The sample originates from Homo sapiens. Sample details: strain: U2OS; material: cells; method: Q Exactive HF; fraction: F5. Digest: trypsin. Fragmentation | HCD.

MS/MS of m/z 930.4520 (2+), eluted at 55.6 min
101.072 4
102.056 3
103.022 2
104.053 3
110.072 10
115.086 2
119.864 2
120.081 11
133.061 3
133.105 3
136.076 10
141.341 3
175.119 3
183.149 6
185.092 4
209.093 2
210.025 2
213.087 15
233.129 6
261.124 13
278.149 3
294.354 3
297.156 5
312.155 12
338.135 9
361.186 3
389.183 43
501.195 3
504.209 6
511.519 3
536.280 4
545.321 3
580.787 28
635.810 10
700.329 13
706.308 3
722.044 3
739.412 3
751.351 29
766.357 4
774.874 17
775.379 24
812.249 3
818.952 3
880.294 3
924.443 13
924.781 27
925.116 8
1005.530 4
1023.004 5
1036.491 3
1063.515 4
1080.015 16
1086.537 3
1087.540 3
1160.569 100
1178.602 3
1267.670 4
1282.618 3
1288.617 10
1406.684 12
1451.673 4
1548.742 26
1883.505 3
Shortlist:
1) DPVPYQPPFLC[+57.0215]QWGR (confidence 0.99)
Elemental formula: C87H122N22O22S
Error: +3.7 ppm
Bonds covered: 7 of 14
Protein match: X-box-binding protein 1 (XBP1, P17861)
Protein's organism: Homo sapiens
Neutral mass: 1858.889 Da
Peak identities:
m/z 101.072: Imm-Q
m/z 120.081: Imm-F
m/z 136.076: Imm-Y
m/z 175.119: y1
m/z 185.092: a2
m/z 213.087: b2
m/z 233.129: int(PY-CO)
m/z 261.124: int(PY)
m/z 312.155: b3
m/z 389.183: int(PYQ)
m/z 580.787: y9 2+
m/z 700.329: b6
m/z 706.308: y5
m/z 766.357: y12-NH3 2+
m/z 774.874: y12 2+
m/z 775.379: y12 2+ iso1
m/z 1063.515: y8
m/z 1160.569: y9
m/z 1288.617: y10
m/z 1548.742: y12